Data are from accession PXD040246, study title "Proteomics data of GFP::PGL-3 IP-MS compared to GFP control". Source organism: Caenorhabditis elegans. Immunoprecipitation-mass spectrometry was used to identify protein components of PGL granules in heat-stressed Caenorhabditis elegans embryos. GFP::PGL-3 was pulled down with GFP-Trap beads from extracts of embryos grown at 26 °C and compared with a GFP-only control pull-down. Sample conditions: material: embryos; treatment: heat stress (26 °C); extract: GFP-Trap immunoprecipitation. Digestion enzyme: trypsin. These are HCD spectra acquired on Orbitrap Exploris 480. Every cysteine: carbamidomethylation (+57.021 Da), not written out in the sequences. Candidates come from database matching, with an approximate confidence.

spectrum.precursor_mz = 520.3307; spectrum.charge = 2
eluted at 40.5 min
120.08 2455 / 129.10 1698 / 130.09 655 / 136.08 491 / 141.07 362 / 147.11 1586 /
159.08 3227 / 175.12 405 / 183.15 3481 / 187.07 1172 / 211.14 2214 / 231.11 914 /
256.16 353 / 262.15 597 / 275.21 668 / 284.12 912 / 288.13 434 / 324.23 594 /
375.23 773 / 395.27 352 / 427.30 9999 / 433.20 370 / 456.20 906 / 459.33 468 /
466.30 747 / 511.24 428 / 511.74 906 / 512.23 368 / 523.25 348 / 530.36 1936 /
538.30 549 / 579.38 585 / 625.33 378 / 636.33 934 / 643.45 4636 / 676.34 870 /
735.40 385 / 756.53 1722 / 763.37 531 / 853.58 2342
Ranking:
1. DAPILAAIKK | firm, 99%
Elemental formula: C48H86N12O13
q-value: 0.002
Source protein: Large ribosomal subunit protein eL6 (rpl-6, P47991)
Taxon: Caenorhabditis elegans
Neutral mass: 1038.647 Da
Cleavage: one end was not made by the enzyme
Stretches of unproven order: D1-A2, A7-I8
Explained peaks: 129.10 (y1-H2O) | 130.09 (y1-NH3) | 147.11 (y1) | 159.08 (a2) | 183.15 (int(PI-CO)) | 187.07 (b2) | 211.14 (int(PI)) | 256.16 (int(LAA)) | 275.21 (y2) | 284.12 (b3) | 324.23 (int(PIL)) | 395.27 (int(APIL)) | 427.30 (y8++) | 459.33 (y4) | 466.30 (int(PILAA)) | 530.36 (y5) | 579.38 (int(PILAAI)) | 643.45 (y6) | 756.53 (y7) | 853.58 (y8)